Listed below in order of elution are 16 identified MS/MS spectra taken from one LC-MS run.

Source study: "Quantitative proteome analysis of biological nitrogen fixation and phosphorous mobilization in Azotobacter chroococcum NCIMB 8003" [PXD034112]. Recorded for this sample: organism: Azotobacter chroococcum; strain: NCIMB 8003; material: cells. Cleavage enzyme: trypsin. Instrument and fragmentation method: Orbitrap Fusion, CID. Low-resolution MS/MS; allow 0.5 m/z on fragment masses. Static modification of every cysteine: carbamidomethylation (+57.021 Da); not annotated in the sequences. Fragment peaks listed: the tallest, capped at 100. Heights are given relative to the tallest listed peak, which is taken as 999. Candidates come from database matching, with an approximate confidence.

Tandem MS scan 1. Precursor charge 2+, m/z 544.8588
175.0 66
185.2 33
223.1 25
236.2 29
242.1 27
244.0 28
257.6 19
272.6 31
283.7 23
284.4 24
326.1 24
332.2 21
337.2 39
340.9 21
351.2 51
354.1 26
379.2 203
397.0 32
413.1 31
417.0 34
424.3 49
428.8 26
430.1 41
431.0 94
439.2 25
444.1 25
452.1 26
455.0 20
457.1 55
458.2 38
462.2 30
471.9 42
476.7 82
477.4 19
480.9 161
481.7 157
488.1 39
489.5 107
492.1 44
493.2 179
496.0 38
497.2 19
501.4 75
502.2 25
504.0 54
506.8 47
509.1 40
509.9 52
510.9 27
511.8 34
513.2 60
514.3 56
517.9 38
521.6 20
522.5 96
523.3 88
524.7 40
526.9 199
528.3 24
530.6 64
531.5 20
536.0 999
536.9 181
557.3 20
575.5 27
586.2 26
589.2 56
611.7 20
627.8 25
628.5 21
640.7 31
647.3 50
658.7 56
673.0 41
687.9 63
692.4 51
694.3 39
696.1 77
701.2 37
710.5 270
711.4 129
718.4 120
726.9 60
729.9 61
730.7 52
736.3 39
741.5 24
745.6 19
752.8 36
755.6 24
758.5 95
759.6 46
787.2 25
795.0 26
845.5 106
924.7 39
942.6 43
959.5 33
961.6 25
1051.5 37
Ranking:
1. AGIHPLKKPK: 0.99
Calculated monoisotopic mass: 1087.6866 Da
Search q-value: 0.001
Precursor neutral mass: 1087.703 Da
Peak identities:
536.0: precursor-H2O++
710.5: y6
379.2: b4
480.9: y8++
711.4: y6 13C
845.5: b8
589.2: b6
351.2: a4
942.6: b9
242.1: b3

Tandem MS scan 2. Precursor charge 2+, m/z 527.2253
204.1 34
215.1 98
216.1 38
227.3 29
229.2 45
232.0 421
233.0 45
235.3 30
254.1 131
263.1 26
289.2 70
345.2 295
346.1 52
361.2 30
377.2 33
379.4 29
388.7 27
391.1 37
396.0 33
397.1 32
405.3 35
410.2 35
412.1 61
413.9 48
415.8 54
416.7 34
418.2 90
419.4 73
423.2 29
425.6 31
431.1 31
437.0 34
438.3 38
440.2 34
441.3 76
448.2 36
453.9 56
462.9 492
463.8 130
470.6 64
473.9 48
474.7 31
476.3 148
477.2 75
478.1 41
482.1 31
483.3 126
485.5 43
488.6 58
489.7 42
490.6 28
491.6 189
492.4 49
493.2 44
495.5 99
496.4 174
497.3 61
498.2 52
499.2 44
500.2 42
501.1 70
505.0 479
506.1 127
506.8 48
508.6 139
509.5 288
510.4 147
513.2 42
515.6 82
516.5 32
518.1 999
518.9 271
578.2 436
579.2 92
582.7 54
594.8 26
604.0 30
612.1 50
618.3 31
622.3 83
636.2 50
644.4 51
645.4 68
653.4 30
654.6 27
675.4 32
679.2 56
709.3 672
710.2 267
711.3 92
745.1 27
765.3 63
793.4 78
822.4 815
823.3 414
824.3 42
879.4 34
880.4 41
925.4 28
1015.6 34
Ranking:
1. ACLMCEGGR: 0.99
Calculated monoisotopic mass: 1052.4202 Da
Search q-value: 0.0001
Precursor neutral mass: 1052.436 Da
Peak identities:
518.1: precursor-H2O++
822.4: y7
709.3: y6
578.2: y5
232.0: b2 or y2
823.3: y7 13C
345.2: b3
710.2: y6 13C
491.6: y8++
476.3: b4
215.1: y2-NH3 or b2-NH3
579.2: y5 13C
418.2: y4
289.2: y3
765.3: b6
636.2: b5
879.4: b8
204.1: a2

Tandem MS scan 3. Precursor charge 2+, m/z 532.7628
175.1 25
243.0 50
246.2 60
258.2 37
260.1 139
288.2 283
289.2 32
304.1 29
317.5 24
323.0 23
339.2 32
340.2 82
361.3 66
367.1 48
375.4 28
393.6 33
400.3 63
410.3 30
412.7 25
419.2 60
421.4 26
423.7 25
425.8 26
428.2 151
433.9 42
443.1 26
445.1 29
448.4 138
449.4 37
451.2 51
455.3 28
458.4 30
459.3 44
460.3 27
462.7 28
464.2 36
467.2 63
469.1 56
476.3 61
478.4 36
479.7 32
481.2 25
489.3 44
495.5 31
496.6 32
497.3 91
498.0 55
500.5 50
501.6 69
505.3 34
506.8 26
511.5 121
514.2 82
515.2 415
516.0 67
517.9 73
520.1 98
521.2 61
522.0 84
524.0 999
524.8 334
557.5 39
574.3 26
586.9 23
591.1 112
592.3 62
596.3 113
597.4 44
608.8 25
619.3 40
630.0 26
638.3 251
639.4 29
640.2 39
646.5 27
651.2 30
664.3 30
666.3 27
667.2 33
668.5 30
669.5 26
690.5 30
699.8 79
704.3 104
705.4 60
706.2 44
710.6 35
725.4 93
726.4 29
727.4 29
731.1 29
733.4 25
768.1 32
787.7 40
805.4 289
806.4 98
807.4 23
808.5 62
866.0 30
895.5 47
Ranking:
1. MQTLDTEAR: 0.99
Calculated monoisotopic mass: 1063.4968 Da
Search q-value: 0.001
Precursor neutral mass: 1063.511 Da
Peak identities:
524.0: precursor-H2O++
805.4: y7
260.1: b2
704.3: y6
806.4: y7 13C
476.3: y4
246.2: y2
705.4: y6 13C
243.0: b2-NH3
175.1: y1

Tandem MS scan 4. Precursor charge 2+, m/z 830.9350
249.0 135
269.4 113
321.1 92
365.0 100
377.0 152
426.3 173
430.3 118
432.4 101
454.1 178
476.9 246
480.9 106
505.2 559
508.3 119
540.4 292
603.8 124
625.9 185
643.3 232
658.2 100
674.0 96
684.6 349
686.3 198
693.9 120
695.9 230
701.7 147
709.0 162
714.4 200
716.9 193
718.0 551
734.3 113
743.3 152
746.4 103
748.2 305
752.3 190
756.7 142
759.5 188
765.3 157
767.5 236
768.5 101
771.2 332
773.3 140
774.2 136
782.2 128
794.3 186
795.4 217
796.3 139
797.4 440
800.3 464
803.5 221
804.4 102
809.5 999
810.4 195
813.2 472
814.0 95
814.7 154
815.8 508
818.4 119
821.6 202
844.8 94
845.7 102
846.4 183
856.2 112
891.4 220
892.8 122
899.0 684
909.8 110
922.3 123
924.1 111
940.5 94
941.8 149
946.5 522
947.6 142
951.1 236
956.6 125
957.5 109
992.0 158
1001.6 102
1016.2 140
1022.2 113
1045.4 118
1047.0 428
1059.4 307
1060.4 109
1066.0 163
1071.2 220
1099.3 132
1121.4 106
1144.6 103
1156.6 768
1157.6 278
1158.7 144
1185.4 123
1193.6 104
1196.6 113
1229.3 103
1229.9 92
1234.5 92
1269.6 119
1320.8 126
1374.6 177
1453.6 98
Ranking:
1. (-17.03)-QHAGQPIGSQLEGVTR: 0.90
Calculated monoisotopic mass: 1659.8329 Da
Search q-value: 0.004
Precursor neutral mass: 1659.855 Da
Peak identities:
1156.6: y11
505.2: b5
946.5: y9
1059.4: y10
1157.6: y11 13C
377.0: b4
947.6: y9 13C
249.0: b2
1269.6: b13-NH3
1060.4: y10 13C
432.4: y4

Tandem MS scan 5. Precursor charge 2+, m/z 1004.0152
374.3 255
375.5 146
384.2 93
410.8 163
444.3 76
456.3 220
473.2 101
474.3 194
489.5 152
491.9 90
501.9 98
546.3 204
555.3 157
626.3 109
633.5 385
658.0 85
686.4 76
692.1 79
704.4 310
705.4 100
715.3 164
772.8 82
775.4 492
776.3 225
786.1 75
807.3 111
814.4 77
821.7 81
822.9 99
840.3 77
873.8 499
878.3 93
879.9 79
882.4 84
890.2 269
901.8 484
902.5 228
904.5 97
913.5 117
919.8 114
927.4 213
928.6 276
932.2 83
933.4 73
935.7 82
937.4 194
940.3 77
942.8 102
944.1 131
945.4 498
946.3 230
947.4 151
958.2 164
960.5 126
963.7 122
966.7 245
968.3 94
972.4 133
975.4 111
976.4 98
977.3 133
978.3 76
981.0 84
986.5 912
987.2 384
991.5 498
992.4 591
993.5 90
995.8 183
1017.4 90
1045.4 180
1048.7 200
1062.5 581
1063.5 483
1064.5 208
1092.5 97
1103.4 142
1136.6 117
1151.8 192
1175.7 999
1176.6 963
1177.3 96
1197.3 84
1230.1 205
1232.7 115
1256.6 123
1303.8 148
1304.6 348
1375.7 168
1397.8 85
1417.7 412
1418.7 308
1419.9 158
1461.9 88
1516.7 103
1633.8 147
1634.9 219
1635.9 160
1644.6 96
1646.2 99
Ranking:
1. NFTGAVNKLASEAASGDQAR: 0.99
Calculated monoisotopic mass: 2005.9817 Da
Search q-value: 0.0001
Precursor neutral mass: 2006.016 Da
Peak identities:
1175.7: y12
1062.5: y11
873.8: y18++
991.5: y10
775.4: y8
1063.5: y11 13C
1417.7: y14
633.5: y6
704.4: y7 or b7
1418.7: y14 13C
928.6: b9-NH3
374.3: y3
776.3: y8 13C
546.3: y5
474.3: b5-NH3
1303.8: y13 or b13
1633.8: b17
1232.7: b12
473.2: b5-H2O
904.5: y9
1461.9: b15

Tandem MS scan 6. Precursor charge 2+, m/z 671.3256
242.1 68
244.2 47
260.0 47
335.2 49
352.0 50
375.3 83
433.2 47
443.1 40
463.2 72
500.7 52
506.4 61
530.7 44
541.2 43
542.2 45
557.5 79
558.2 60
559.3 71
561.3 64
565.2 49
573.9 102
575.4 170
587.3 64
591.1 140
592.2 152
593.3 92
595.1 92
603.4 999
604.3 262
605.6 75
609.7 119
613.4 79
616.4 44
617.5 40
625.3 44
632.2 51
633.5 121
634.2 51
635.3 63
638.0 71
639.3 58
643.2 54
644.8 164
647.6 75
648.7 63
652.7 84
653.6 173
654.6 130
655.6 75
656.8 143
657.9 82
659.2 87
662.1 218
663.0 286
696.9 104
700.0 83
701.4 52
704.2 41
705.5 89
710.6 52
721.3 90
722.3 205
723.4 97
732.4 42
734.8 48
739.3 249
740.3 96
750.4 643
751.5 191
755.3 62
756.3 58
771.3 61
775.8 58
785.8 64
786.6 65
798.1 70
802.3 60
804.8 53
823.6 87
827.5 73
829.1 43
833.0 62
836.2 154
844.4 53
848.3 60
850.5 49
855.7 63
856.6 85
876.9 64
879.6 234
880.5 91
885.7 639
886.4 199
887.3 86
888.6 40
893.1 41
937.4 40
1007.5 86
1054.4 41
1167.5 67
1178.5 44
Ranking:
1. YGNQEFPMSIR: 0.99
Calculated monoisotopic mass: 1340.6183 Da
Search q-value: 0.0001
Precursor neutral mass: 1340.637 Da
Peak identities:
603.4: y5
750.4: y6
604.3: y5 13C
739.3: b6
879.6: y7
722.3: b6-NH3
751.5: y6 13C
592.2: b5
723.4: b6-NH3 13C
740.3: b6 13C
880.5: y7 13C
721.3: b6-H2O
1007.5: y8
375.3: y3
463.2: b4
1167.5: b10
506.4: y4
335.2: b3
1178.5: y10
732.4: y6-H2O
1054.4: b9

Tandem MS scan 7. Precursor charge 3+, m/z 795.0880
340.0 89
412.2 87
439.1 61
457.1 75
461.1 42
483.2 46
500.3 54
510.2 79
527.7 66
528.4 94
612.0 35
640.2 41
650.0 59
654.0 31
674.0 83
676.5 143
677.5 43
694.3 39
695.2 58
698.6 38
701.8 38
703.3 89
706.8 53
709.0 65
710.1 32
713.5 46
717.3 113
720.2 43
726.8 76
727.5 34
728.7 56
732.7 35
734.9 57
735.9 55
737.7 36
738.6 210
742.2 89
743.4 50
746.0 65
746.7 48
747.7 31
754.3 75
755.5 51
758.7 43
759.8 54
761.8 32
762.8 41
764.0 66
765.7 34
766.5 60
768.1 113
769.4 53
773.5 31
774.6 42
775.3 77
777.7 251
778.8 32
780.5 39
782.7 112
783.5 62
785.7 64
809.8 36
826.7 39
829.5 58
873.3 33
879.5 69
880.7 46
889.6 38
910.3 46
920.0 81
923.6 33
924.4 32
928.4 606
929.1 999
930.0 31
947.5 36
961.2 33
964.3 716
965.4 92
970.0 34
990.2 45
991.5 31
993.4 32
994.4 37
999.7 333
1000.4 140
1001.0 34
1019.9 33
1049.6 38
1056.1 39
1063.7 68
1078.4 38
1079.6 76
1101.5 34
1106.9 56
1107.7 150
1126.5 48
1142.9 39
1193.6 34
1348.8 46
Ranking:
1. VASQAAPGTQVVIMSNGGFGGLHGK: 0.90
Calculated monoisotopic mass: 2382.2114 Da
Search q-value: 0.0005
Precursor neutral mass: 2382.242 Da
Peak identities:
964.3: y20++
928.4: y19++
999.7: y21++
777.7: b16++
738.6: y23+++
528.4: b6 or y16-H2O+++
920.0: y19-NH3++ or y19-H2O++
829.5: y9

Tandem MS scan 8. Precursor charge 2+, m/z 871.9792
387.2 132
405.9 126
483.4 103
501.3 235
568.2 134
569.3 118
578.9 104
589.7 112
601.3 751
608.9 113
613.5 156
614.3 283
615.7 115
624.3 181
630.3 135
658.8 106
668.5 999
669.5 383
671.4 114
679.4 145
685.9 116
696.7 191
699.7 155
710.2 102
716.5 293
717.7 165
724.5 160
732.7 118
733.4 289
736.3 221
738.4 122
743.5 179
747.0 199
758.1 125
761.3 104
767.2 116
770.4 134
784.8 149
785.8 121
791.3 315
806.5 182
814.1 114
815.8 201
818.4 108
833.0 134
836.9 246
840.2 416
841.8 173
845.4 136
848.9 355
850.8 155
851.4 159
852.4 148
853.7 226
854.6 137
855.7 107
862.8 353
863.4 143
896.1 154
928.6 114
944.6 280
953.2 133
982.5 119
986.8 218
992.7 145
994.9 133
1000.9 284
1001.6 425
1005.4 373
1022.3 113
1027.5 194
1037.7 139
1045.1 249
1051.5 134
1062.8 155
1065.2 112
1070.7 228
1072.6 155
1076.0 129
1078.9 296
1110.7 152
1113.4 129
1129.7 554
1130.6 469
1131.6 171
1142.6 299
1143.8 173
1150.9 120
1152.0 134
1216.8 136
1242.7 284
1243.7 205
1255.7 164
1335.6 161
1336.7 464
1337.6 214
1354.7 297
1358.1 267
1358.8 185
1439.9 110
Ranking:
1. AGEKDLGQEVDLVITR: 0.95
Calculated monoisotopic mass: 1741.9210 Da
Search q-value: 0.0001
Precursor neutral mass: 1741.944 Da
Peak identities:
601.3: y5
1129.7: y10
1130.6: y10 13C
1336.7: b13-H2O
862.8: precursor-H2O++
1142.6: b11
1354.7: b13
716.5: y6
1242.7: y11
614.3: b6
944.6: y8
501.3: b5
1337.6: b13-H2O 13C
1243.7: y11 13C
1027.5: b10
743.5: y13++
717.7: y6 13C
1255.7: b12
1072.6: y9
679.4: y12++
671.4: b7

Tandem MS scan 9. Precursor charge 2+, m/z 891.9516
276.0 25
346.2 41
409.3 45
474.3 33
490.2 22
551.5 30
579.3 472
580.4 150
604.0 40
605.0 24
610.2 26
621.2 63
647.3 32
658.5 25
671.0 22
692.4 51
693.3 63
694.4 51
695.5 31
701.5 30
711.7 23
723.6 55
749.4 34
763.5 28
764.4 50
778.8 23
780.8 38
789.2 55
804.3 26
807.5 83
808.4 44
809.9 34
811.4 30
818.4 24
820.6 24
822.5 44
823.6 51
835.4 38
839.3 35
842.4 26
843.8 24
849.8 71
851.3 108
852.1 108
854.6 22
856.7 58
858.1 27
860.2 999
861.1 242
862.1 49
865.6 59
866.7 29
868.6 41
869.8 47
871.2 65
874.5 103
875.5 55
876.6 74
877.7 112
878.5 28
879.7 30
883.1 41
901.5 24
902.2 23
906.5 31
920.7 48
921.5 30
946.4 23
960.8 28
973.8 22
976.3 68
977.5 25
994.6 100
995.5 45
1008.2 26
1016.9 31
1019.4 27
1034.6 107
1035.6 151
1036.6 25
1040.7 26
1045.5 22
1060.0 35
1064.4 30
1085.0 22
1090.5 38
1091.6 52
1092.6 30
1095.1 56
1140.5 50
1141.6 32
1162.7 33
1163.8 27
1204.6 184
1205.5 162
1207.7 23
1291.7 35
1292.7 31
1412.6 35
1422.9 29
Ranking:
1. M(+15.99)QSEEKNLIDGLFSR: 0.99
Calculated monoisotopic mass: 1781.8618 Da
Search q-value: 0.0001
Precursor neutral mass: 1781.889 Da
Peak identities:
579.3: y5
1204.6: b10
1205.5: b10 13C
580.4: y5 13C
1034.6: y9
807.5: y7
621.2: b5
409.3: y3
808.4: y7 13C
346.2: b3-NH3
1291.7: y11
749.4: b6
474.3: b4-H2O
1162.7: y10
1292.7: y11 13C
1163.8: y10 13C
276.0: b2

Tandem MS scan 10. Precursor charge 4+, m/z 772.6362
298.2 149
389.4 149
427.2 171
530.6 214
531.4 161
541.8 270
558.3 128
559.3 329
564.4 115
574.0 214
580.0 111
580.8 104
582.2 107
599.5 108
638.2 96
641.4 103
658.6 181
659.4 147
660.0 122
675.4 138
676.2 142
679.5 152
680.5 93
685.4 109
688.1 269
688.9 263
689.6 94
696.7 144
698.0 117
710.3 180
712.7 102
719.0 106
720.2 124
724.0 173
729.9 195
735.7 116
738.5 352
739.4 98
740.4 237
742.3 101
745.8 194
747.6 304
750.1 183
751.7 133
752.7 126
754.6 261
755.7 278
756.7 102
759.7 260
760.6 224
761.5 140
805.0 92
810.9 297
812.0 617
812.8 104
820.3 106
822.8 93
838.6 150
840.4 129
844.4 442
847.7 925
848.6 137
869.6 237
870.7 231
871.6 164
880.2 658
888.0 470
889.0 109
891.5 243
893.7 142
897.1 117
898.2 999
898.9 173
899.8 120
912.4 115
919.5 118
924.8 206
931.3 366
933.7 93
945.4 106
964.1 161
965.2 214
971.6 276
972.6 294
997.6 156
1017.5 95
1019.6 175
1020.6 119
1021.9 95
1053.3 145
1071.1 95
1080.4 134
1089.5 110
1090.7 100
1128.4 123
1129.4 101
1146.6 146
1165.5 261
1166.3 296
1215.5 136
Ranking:
1. TPVEMTVGDDTFTAFTWERTDKAEALR: 0.99
Calculated monoisotopic mass: 3086.4655 Da
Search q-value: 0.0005
Precursor neutral mass: 3086.516 Da
Peak identities:
898.2: y15++
847.7: y14++
812.0: y13++
888.0: y23+++
844.4: y22+++
738.5: y12++
559.3: y5
971.6: y16++
1165.5: y20++
740.4: b7-H2O
427.2: b4
298.2: b3
1146.6: b11
558.3: b5
912.4: b9-H2O
1021.9: y17++

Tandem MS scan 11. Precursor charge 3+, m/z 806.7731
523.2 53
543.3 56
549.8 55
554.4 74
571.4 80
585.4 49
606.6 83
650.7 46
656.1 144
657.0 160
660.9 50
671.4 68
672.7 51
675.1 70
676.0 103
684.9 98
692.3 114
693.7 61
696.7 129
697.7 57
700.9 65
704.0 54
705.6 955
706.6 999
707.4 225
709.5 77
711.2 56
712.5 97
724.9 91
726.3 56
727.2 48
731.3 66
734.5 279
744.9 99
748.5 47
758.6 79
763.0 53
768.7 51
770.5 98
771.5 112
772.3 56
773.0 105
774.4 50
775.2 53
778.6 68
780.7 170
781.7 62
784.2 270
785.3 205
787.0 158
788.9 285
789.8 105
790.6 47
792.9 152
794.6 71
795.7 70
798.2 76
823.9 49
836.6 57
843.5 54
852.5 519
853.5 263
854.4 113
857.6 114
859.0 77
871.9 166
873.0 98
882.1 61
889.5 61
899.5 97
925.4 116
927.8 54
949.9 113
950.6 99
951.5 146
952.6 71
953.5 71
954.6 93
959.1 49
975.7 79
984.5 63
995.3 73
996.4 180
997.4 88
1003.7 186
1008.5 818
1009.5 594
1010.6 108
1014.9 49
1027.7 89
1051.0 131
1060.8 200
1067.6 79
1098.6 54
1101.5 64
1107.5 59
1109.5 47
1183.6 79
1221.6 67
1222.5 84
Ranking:
1. TEQALKAEGVAVNVGVFPFAASGR: 0.99
Calculated monoisotopic mass: 2417.2703 Da
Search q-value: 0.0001
Precursor neutral mass: 2417.297 Da
Peak identities:
705.6: y7 or b14++
1008.5: y10
1009.5: y10 13C
852.5: y8
734.5: b15++
784.2: b16++
951.5: y9
696.7: y14++
857.6: b17++
1027.7: b10
952.6: y9 13C
671.4: b6
1221.6: y12
543.3: b5
1098.6: b11

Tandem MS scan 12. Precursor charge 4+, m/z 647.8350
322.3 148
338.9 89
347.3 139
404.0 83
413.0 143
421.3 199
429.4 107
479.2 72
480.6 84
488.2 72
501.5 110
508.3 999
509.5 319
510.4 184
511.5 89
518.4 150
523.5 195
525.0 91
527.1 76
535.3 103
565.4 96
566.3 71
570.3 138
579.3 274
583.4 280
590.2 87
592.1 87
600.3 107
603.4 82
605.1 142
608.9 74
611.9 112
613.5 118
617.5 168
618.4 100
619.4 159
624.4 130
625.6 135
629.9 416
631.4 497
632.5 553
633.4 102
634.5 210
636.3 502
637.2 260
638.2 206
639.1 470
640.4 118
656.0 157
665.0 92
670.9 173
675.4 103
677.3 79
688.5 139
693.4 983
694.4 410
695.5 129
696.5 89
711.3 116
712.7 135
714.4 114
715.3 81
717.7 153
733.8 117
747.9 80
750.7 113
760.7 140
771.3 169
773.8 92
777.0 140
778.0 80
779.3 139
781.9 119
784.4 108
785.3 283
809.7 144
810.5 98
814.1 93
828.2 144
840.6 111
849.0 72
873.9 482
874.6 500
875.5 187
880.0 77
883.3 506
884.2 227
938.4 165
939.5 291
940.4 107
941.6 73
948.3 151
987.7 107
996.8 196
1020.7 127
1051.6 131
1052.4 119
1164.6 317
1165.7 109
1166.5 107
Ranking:
1. EFAAEHGDVILKPLDEMGGASVFR: 0.99
Calculated monoisotopic mass: 2587.2741 Da
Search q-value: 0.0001
Precursor neutral mass: 2587.311 Da
Peak identities:
508.3: y4
693.4: y7
883.3: b16++
636.3: y6
694.4: y7 13C
1164.6: b11-H2O or y11-NH3
579.3: y5
637.2: y6 13C
421.3: y3
938.4: b9-H2O
656.0: b12++
322.3: y2
760.7: y14++
714.4: a7
429.4: b8++

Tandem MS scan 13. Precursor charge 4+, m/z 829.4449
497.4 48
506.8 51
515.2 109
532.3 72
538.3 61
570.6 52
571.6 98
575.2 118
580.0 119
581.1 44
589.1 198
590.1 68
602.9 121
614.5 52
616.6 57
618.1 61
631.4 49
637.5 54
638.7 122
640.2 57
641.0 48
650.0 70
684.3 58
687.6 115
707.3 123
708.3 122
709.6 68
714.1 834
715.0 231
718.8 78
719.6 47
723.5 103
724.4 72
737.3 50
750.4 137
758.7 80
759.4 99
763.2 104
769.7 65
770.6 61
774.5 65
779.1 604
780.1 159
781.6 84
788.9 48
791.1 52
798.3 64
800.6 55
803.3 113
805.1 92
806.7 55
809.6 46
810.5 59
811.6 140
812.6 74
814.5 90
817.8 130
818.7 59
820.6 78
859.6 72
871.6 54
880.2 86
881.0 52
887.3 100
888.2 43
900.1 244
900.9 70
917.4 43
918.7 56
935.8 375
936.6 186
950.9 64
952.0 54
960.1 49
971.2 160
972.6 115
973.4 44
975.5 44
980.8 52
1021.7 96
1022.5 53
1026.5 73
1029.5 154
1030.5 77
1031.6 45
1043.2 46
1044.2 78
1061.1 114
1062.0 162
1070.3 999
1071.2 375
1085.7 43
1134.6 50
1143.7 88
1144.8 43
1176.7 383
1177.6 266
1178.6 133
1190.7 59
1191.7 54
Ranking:
1. STESRLQNLFPTAAEIPEQYRLGAPIEQR: 0.90
Calculated monoisotopic mass: 3313.7055 Da
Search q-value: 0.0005
Precursor neutral mass: 3313.750 Da
Peak identities:
1070.3: y19++
714.1: y19+++
779.1: y13++
1176.7: b10
935.8: y16++
1177.6: b10 13C
900.1: y15++
589.1: b10++
971.2: y17++ or y25+++
1029.5: b9
811.6: b21+++
515.2: b9++
723.5: b13++
1021.7: y18++ or y9-H2O
814.5: b15-H2O++
1143.7: y20++
880.2: b16++
1030.5: b9 13C

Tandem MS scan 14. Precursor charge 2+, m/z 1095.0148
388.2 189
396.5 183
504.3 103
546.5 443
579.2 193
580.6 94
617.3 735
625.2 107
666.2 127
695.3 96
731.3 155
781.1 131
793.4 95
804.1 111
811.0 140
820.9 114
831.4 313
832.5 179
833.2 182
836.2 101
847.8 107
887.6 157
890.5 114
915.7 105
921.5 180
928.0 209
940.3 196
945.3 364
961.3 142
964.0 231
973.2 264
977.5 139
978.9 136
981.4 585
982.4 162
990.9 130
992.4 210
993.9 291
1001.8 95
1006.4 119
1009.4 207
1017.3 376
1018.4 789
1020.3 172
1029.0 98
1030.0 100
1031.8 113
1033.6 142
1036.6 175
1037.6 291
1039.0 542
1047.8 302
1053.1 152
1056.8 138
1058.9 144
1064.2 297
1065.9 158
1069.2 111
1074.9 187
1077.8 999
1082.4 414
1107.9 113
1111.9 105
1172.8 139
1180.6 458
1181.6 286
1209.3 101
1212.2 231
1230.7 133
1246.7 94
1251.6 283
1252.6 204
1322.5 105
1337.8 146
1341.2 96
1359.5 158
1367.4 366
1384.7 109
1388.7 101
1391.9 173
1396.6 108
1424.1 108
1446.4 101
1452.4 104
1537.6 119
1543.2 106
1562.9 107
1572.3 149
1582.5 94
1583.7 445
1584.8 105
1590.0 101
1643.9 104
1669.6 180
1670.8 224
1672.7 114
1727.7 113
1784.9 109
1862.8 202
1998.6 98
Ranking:
1. QYDLSTDDAYGETIAELER: 0.90
Calculated monoisotopic mass: 2187.9808 Da
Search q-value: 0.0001
Precursor neutral mass: 2188.015 Da
Peak identities:
617.3: y5
1180.6: y10
546.5: y4
831.4: y7
1181.6: y10 13C
1251.6: y11
1670.8: y15 13C
992.4: b9-NH3
1009.4: b9
1252.6: y11 13C
579.2: a5
1669.6: y15
832.5: y7 13C

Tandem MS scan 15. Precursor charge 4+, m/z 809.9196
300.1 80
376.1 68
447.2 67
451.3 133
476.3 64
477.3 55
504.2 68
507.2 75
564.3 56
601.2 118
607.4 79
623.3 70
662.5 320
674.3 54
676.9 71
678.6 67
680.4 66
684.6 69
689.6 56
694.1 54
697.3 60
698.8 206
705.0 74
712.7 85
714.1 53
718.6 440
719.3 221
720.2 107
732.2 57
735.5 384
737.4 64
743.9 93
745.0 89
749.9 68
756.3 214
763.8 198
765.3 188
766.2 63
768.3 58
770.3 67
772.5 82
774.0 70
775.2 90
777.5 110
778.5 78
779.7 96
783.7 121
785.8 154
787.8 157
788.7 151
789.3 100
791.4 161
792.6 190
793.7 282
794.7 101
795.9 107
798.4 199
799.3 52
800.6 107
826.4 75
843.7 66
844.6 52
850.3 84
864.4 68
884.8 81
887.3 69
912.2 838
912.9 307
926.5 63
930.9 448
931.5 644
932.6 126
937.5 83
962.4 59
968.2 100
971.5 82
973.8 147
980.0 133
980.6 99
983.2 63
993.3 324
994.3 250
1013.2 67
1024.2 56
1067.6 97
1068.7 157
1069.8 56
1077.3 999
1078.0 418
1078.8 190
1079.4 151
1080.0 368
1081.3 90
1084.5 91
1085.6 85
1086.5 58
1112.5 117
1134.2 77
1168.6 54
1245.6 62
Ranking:
1. GELFGPGNAQLPAPNMLMVDRITHISDTGGK: 0.90
Calculated monoisotopic mass: 3235.6118 Da
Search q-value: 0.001
Precursor neutral mass: 3235.649 Da
Peak identities:
1077.3: y20++
912.2: y26+++
930.9: y27+++
718.6: y20+++
993.3: y18++
662.5: y18+++
756.3: y21+++
980.0: y28+++
601.2: b6
1067.6: b11-NH3
1084.5: b11
971.5: b10
772.5: b8
300.1: b3
826.4: b9-NH3
504.2: b5
447.2: b4
564.3: y6

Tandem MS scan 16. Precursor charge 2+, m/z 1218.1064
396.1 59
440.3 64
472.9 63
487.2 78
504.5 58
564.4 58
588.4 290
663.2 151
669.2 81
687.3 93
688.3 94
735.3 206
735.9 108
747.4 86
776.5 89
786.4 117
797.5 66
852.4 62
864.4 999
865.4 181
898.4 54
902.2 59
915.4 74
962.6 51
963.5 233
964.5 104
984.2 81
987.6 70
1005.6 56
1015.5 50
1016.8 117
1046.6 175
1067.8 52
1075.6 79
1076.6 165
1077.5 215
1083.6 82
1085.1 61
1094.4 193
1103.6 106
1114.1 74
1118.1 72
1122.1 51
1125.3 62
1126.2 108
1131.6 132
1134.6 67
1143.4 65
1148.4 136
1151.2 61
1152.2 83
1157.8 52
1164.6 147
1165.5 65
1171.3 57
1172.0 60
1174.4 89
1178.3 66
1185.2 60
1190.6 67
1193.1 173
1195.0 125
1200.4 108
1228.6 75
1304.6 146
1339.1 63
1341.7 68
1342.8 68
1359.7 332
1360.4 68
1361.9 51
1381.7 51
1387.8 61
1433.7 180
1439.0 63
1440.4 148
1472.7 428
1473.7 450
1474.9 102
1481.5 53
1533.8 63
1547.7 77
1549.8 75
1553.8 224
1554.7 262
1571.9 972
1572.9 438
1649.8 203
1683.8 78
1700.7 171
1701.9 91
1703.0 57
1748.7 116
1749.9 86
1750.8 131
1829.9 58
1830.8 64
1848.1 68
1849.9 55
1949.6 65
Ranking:
1. LACQTIVTDEDLLVEFTGEPGGA: 0.99
Calculated monoisotopic mass: 2434.1574 Da
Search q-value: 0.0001
Precursor neutral mass: 2434.198 Da
Peak identities:
864.4: y9
1571.9: b14
1473.7: b13 13C
1572.9: b14 13C
1472.7: b13
1359.7: b12
588.4: y7
963.5: y10
1553.8: b14-H2O
735.3: y8
1649.8: y16
865.4: y9 13C
1433.7: y14
1076.6: y11
1304.6: y13
1131.6: b10
786.4: b7
1748.7: y17
1103.6: a10
964.5: y10 13C
687.3: b6
487.2: y6
1683.8: b15-NH3
1228.6: b11-H2O
1848.1: b16
1341.7: b12-H2O
1830.8: b16-H2O 13C
1829.9: b16-H2O